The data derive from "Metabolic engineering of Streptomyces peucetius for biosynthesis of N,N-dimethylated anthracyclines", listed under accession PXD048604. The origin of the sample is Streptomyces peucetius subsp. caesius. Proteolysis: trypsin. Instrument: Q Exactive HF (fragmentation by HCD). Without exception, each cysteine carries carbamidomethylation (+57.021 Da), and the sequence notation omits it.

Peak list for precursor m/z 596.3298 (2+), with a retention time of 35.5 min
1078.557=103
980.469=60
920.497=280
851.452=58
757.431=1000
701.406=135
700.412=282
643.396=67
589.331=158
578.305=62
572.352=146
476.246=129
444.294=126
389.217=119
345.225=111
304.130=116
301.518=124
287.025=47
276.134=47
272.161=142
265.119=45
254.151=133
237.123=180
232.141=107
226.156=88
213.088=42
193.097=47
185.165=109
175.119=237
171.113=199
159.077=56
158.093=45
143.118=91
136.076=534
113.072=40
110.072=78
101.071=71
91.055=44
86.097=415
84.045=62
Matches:
  LGTYGGAQVLGR, very strong
Modified residues: none | Elemental formula: C52H86N16O16 | Calculated monoisotopic mass: 1190.6408 Da | Precursor mass error: +3.6 ppm | Intensity explained: 75% | Species: Streptomyces peucetius | Residues the ladder does not order: none
Assignments: 84.045 (immonium Q-NH3) | 86.097 (immonium L/I) | 101.071 (immonium Q) | 136.076 (immonium Y) | 143.118 (a2) | 158.093 (y1-NH3) | 159.077 (int GT) | 171.113 (b2) | 175.119 (y1) | 232.141 (y2) | 237.123 (int TY-CO) | 254.151 (b3-H2O) | 265.119 (int TY) | 272.161 (b3) | 345.225 (y3) | 444.294 (y4) | 572.352 (y5) | 643.396 (y6) | 700.412 (y7) | 757.431 (y8) | 920.497 (y9) | 1078.557 (y11)